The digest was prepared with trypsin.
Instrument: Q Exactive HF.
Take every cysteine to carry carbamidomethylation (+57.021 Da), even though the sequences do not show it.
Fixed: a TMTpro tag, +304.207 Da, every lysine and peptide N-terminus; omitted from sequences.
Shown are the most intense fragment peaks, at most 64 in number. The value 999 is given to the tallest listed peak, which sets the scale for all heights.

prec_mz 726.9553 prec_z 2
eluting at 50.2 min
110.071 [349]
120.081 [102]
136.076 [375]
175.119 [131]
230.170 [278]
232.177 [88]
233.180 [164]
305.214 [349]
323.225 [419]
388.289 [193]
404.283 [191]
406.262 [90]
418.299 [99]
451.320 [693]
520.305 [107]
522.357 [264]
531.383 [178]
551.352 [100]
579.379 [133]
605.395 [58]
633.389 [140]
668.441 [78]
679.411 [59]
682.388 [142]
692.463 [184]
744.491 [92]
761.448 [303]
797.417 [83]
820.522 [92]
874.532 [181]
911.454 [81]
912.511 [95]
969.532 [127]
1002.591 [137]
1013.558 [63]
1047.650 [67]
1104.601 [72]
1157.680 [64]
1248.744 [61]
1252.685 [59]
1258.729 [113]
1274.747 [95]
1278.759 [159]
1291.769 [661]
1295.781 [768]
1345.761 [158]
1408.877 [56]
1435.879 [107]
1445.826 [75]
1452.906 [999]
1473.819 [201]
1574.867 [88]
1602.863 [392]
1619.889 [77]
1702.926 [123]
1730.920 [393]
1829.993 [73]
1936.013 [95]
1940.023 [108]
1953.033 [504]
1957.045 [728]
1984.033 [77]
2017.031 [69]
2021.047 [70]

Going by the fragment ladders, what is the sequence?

Precursor m/z 726.9553, charge 2+, neutral mass 1451.896 Da.

Starting from water plus a proton (19.018), the y series reads from the C-terminus:
y1 451.320: +432.302 = K(+304.21)
y2 579.379: +128.059 = Q
y3 692.463: +113.084 = L/I
y4 820.522: +128.059 = Q
y6 1047.650: +227.128 = a gap that could be A + R, or L/I + N, or Q + V
Whole peptide (MH+) minus the last y ion: 405.25 = T with the terminal +304.21

b ladder as read from the N-terminus, with a proton (1.007) as the base:
b1 406.262: +405.255 = T with the terminal +304.21
b2 520.305: +114.043 = N
b3 633.389: +113.084 = L/I
b4 761.448: +128.059 = Q
b5 874.532: +113.084 = L/I
b6 1002.591: +128.059 = Q
Taking water and the last b ion from MH+ leaves 432.30 = K(+304.21)

Matched peptide: TNLQLQK. Calculated mass: 1451.896 Da. The mass differences alone cannot distinguish L from I.

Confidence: very high, 99%
Peak assignments: 451.320 (y1), 579.379 (y2), 692.463 (y3), 820.522 (y4), 1047.650 (y6), 406.262 (b1), 520.305 (b2), 633.389 (b3), 761.448 (b4), 874.532 (b5), 1002.591 (b6), 605.395 (a3), 1452.906 (precursor), 305.214 (whole tag)